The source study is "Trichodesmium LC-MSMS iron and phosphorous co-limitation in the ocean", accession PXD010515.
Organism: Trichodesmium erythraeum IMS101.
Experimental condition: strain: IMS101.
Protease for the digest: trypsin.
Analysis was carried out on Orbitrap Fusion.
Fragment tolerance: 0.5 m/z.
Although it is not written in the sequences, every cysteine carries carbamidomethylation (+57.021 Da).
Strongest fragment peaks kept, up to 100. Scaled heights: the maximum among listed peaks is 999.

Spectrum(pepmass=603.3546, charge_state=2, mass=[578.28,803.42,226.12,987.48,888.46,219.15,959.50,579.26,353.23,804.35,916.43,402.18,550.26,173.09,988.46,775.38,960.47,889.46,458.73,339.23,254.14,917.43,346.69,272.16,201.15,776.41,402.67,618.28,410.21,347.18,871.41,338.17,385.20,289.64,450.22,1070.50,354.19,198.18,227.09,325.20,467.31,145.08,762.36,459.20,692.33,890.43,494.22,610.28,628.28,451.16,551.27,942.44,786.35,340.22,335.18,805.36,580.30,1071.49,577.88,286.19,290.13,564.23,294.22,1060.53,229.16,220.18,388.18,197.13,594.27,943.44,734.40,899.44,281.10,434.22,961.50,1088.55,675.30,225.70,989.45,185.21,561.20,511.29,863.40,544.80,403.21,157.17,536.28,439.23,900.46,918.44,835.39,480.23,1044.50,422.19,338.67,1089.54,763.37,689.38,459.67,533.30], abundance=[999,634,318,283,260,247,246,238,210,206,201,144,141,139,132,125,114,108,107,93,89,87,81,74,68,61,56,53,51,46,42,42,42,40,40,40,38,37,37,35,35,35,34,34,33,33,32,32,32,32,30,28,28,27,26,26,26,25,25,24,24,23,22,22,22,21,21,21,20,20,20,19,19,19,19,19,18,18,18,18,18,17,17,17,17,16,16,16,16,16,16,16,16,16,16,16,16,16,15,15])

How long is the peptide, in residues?
It has 11 residues.

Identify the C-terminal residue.
Valine, symbol V.

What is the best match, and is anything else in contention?
  RPVPQPQLATV (very strong, 99%)

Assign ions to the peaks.
b5 578.28
b7 803.42
a2 226.12
b9 987.48
y2 219.15
b5 M+1 579.26
b3 353.23
b7 M+1 804.35
b8 916.43
b7(2+) 402.18
b9 M+1 988.46
b8(2+) 458.73
b2 254.14
b8 M+1 917.43
y3-H2O 272.16
y2-H2O 201.15
y4-H2O 385.20
b4 450.22
b10-H2O 1070.50
b3 M+1 354.19
a3 325.20
y6-H2O 610.28
y6 628.28
b7-NH3 786.35
b3-H2O 335.18
y3 290.13

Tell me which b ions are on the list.
b2, b3, b4, b5, b7, b8 and b9.

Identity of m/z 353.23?
m/z 353.23, ion b3, the first 3 residues (RPV), charge 1+.